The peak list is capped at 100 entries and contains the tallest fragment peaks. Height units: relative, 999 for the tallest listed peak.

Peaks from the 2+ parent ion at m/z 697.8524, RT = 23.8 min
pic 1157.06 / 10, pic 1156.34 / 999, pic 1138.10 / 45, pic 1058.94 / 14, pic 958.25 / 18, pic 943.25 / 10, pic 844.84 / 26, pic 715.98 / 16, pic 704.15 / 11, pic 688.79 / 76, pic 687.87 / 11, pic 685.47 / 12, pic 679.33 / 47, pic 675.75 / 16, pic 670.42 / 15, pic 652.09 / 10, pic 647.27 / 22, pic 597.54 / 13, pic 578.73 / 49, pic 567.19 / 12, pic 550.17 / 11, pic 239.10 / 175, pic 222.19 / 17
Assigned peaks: [(1156.34, "y10"), (578.73, "y10 2+"), (647.27, "y11 2+ +H"), (239.10, "b2 +TH"), (679.33, "b6"), (688.79, "prec-H2O 2+")]
Putative peptide: THPTLEYVYSGK, probability 0.90
Chemical formula: C64H95N15O20
Precursor mass error: +1.8 ppm
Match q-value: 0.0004
From protein: Glycosyl transferase family 1 (C8U37_10243, A0A2T5IQ76)
Protein's organism: Trichococcus patagoniensis
Order not shown by the fragments: P3-E6, Y7-K12

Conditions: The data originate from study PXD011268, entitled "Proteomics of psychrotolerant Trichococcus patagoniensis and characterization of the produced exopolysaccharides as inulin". Organism of origin: Trichococcus patagoniensis. Experimental condition: strain: DSM 18806T; material: cells; treatment: growth at 30 °C; extract: French press lysate, in-gel tryptic digest; fraction: gel slice c. The protease used was trypsin. Fragmentation was carried out by CID, with LTQ Orbitrap as the instrument. The fragment scans are low resolution (about ±0.5 m/z).